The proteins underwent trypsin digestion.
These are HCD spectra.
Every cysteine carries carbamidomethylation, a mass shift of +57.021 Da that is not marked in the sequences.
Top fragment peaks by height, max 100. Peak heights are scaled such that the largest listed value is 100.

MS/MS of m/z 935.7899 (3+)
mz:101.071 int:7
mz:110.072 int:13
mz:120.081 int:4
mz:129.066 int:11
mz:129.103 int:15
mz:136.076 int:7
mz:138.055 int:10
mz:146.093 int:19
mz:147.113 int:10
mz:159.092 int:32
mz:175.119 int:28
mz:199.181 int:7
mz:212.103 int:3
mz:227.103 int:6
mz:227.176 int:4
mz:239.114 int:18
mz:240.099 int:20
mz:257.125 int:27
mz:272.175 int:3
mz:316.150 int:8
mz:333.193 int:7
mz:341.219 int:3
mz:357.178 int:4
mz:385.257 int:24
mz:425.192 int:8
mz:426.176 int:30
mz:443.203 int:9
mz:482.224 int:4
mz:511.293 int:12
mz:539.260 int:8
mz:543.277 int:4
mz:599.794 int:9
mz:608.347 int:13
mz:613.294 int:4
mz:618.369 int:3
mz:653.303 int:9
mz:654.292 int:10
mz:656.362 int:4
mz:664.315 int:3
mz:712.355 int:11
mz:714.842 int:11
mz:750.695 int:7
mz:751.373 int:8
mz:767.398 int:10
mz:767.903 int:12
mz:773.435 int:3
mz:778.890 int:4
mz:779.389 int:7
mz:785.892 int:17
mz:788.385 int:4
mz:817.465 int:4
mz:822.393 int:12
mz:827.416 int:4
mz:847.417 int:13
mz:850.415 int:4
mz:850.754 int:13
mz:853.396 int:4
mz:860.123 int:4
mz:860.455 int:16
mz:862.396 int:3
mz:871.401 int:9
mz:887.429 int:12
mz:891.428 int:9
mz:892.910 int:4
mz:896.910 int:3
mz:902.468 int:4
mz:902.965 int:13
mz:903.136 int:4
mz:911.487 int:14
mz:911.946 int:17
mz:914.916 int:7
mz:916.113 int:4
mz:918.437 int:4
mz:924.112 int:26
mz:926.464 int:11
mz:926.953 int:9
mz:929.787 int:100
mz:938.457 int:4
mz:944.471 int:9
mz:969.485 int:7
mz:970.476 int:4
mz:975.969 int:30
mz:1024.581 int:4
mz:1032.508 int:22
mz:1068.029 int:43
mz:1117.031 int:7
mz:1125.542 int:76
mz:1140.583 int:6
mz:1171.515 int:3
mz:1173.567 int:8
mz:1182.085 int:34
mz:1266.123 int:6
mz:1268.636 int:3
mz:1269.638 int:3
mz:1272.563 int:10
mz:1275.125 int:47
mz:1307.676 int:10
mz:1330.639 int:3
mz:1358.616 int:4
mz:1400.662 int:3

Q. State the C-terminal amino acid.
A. R (arginine).

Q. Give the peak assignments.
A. y1 +R = 175.12 | y5 = 618.37 | y11++ = 599.79 | y12++ +E = 664.32 | y13++ +T = 714.84 | y14++ +K = 778.89 | y15++ +H = 847.42 | y17++ +EQ = 975.97 | y18++ +I = 1032.51 | y19++ +A = 1068.03 | y20++ +D = 1125.54 | y21++ +I = 1182.09 | y22++ +W = 1275.13 | y22+++ = 850.42 | b2 +QQ = 257.13 | b3 +W = 443.20 | y20-NH3++ = 1117.03 | y21-NH3++ = 1173.57 | y22-H2O++ = 1266.12 | y23-NH3++ = 1330.64 | b2-H2O = 239.11 | b2-NH3 = 240.10 | b3-H2O = 425.19 | b3-NH3 = 426.18 | b4-NH3 = 539.26 | b5-H2O = 653.30 | b5-NH3 = 654.29 | a1 = 101.07 | parent-H2O+++ = 929.79 | Imm-H = 110.07 | Imm-Y = 136.08 | Imm-W = 159.09 | y14++ isotope = 779.39

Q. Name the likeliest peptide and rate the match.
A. QQWIDAIEQHKTESGYGSESSLRR
Probability correct: 99%